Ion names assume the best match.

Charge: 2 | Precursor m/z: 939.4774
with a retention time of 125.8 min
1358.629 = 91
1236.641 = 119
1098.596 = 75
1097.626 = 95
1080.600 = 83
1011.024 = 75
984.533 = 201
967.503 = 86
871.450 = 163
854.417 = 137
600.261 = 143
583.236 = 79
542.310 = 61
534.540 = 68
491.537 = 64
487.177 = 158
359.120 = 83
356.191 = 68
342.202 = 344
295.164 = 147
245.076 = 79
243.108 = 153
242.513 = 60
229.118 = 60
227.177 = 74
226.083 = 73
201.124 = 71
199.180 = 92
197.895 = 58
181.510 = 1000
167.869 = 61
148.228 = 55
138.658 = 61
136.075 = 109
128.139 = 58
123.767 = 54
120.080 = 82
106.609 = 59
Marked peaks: 295.164 is y2+ +LY; 227.177 is b2+ +LL; 342.202 is b3+ +D; 871.450 is b8+; 984.533 is b9+ +L; 1097.626 is b10+ +I; 854.417 is b8-NH3+; 967.503 is b9-NH3+; 1080.600 is b10-NH3+; 199.180 is a2+; 356.191 is internal NQL; 359.120 is internal DEN; 487.177 is internal DENQ; 136.075 is imm. Y
Match: LLDLSSNQLIDENQLY
How sure: highly likely
PTMs: none; Molecular formula: C82H132N20O30; Theoretical neutral mass: 1876.9418 Da; Intensity explained: 40%; Bonds covered: 6 of 15; Source protein: Tubulin-specific chaperone E (TBCE, Q15813); Location: 256-271; Measured neutral mass: 1876.940 Da

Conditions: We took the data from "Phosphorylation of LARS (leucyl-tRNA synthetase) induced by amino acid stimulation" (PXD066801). The biological material was derived from Homo sapiens. The study asks which post-translational modifications leucyl-tRNA synthetase (LARS) acquires when cells are stimulated with amino acids, linked to its lysosomal, mTORC1-activating role. FLAG-tagged LARS expressed in HEK293T cells was affinity-purified after 24 h amino acid starvation or after 1 h amino acid restimulation, and the LARS gel band was analysed for phosphorylation. Sample details: strain: HEK293T; material: cells; genotype: overexpression of FLAG-tagged LARS; extract: anti-FLAG affinity purification, in-gel digest of LARS band. Enzyme used for proteolysis: trypsin. What were the spectra measured on? Orbitrap Eclipse.